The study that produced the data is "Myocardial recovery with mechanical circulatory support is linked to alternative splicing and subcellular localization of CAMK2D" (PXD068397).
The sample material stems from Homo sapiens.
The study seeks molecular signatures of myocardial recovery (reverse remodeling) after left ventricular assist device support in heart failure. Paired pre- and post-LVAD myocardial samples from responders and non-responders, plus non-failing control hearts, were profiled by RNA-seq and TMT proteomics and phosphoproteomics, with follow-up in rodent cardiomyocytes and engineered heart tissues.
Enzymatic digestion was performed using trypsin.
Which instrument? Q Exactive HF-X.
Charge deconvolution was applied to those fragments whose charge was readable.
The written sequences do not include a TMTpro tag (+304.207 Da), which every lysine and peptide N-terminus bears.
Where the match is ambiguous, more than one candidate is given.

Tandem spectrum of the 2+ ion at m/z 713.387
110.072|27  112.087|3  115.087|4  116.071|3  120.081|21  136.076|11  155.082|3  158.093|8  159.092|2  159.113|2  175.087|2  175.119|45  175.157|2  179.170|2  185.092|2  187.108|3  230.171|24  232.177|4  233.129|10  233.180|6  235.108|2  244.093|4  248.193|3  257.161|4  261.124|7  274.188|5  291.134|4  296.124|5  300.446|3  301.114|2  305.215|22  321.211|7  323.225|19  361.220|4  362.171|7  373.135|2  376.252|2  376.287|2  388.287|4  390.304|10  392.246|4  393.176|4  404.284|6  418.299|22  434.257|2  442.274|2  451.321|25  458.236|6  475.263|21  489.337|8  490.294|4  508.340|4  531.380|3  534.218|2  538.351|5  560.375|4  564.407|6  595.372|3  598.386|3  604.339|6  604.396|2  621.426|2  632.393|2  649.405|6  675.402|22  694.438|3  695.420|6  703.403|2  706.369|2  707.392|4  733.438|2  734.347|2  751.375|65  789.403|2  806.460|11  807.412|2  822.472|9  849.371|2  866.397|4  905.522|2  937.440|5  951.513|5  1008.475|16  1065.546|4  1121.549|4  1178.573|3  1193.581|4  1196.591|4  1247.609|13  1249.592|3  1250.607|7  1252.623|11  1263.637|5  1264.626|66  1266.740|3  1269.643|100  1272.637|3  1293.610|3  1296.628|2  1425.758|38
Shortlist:
1. LAADFENSVR	99%
Elemental formula: C56[13C]7H101N15[15N]2O20
Theoretical neutral mass: 1424.7584 Da
Share of listed intensity explained: 36%
Backbone bonds with an ion: 9 of 9
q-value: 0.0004
Precursor neutral mass: 1424.759 Da
Peak labels:
m/z 175.119: y1
m/z 274.188: y2
m/z 361.220: y3
m/z 475.263: y4
m/z 751.375: y6
m/z 866.397: y7
m/z 937.440: y8
m/z 1008.475: y9
m/z 418.299: b1
m/z 489.337: b2
m/z 560.375: b3
m/z 675.402: b4
m/z 822.472: b5
m/z 951.513: b6
m/z 1065.546: b7
m/z 158.093: y1-NH3
m/z 257.161: y2-NH3
m/z 458.236: y4-NH3
m/z 734.347: y6-NH3
m/z 849.371: y7-NH3
m/z 390.304: a1
m/z 112.087: imm. R-NH3
m/z 120.081: imm. F
m/z 305.215: intact tag